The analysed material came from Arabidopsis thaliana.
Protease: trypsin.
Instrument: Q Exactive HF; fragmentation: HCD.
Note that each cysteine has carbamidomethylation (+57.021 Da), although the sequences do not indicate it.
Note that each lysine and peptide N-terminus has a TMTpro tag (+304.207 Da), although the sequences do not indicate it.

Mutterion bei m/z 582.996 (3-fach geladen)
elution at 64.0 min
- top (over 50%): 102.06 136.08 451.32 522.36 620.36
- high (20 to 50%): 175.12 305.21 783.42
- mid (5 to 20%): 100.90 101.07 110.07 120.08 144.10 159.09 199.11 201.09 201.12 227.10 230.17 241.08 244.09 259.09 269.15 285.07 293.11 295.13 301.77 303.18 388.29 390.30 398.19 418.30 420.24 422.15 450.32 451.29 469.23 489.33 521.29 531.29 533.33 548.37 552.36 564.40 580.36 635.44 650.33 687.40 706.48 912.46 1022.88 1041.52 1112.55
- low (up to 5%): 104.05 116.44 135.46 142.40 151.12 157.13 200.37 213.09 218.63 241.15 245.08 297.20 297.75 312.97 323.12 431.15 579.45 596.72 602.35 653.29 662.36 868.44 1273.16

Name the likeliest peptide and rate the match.
DTVYEEALAK [0.99]

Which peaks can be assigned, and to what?
102.06 is imm(E), 136.08 is imm(Y), 201.09 is internal-EA, 201.12 is internal-TV, 241.08 is internal-EE-H2O, 259.09 is internal-EE, 293.11 is internal-YE, 305.21 is cleaved tag, 420.24 is b1, 422.15 is internal-YEE, 451.32 is y1, 521.29 is b2, 522.36 is y2, 602.35 is b3-H2O, 620.36 is b3, 635.44 is y3, 706.48 is y4, 783.42 is b4, 912.46 is b5, 1112.55 is b7

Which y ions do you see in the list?
y1, y2, y3 and y4.

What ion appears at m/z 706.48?
Ion y4 is the peak at m/z 706.48: the last 4 residues (ALAK), charge 1+.

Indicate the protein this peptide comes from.
K(+) efflux antiporter 1, chloroplastic (KEA1, Q9ZTZ7), residues 199 to 208; number of other genes with the same peptide: 3.